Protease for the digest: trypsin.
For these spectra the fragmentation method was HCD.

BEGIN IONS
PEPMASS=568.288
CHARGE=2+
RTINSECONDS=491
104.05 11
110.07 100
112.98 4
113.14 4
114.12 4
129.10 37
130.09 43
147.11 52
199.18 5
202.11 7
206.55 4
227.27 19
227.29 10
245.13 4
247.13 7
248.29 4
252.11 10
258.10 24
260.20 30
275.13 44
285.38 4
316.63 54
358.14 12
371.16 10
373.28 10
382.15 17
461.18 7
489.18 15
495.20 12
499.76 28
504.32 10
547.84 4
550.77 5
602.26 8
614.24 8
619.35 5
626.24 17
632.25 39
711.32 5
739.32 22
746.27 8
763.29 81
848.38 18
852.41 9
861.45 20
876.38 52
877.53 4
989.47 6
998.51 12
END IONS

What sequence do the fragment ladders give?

For precursor m/z 568.288 and charge 2+: neutral mass 1134.561 Da.

y series, read from the C-terminus, beginning at water plus a proton (19.018):
y1 147.11: +128.09 = K
y2 260.20: +113.09 = L/I
y3 373.28: +113.08 = L/I
y4 504.32: +131.04 = M
y5 619.35: +115.03 = D
y7 861.45: +242.10 = possibly N + Q (order not shown)
y8 998.51: +137.06 = H
Final y -> MH+: 137.06 = H

Take a proton (1.007) as the start and read the b series from the N-terminus:
b2 275.13: +274.12 = tentatively H + H
b? 632.25: +357.12 = a gap that this step does not resolve
b? 763.29: +131.04 = M
b? 876.38: +113.09 = L/I
b? 989.47: +113.09 = L/I
End of the b ladder to MH+ - H2O: 128.09 = K

Sequence with mass gaps: HH{242.10}DMLLK. I and L are not distinguished.

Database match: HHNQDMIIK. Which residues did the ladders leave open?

242.10 = NQ (calculated 242.102)
Calculated mass 1134.560 Da; observed 1134.561 Da.

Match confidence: high
Matched peaks:
147.11 → y1
260.20 → y2
373.28 → y3
504.32 → y4
619.35 → y5
861.45 → y7
998.51 → y8
499.76 → y8++
275.13 → b2
632.25 → b5
316.63 → b5++
763.29 → b6
382.15 → b6++
876.38 → b7
989.47 → b8
129.10 → y1-H2O
130.09 → y1-NH3
371.16 → b3-H2O
614.24 → b5-H2O
746.27 → b6-NH3
247.13 → a2
848.38 → a7
245.13 → internal MI
252.11 → internal HN
358.14 → internal NQD
489.18 → internal NQDM
495.20 → internal HNQD
104.05 → Imm-M
110.07 → Imm-H